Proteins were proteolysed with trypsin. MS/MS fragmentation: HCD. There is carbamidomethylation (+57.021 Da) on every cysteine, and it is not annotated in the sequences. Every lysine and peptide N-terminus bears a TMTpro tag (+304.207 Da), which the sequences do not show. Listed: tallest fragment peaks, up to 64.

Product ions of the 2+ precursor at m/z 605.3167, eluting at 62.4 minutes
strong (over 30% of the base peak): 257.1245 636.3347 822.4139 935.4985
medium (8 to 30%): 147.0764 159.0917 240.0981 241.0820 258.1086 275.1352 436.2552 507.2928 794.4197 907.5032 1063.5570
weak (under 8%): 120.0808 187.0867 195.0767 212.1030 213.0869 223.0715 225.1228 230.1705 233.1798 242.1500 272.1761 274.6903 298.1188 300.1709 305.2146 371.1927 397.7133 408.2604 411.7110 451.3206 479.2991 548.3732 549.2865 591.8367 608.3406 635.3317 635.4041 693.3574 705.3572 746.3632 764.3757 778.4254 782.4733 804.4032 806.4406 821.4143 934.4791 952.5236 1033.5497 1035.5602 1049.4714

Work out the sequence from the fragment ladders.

Neutral precursor mass: 1208.619 Da, from m/z 605.3167 at charge 2+.

b fragments, read from the N-terminus, starting with one proton (1.007):
b1 436.2552: +435.2479 = M with the terminal +304.21
b2 507.2928: +71.0376 = A
b3 636.3347: +129.0419 = E
b4 822.4139: +186.0792 = W
b5 935.4985: +113.0846 = L/I
b6 1063.5570: +128.0585 = Q
Spacing between the final b ion and MH+ minus water: 128.06 = Q

Match = MAEWIQQ, mass (calc.) = 1208.618 Da. Note that the steps do not separate L from I.

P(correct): 0.99
Fragment assignments: 147.0764 = y1, 275.1352 = y2, 436.2552 = b1, 507.2928 = b2, 636.3347 = b3, 822.4139 = b4, 935.4985 = b5, 1063.5570 = b6, 257.1245 = y2-H2O, 258.1086 = y2-NH3, 371.1927 = y3-NH3, 804.4032 = b4-H2O, 408.2604 = a1, 479.2991 = a2, 608.3406 = a3, 794.4197 = a4, 907.5032 = a5, 1035.5602 = a6, 242.1500 = int. IQ, 272.1761 = int. WI-CO, 300.1709 = int. WI, 159.0917 = imm. W, 305.2146 = intact tag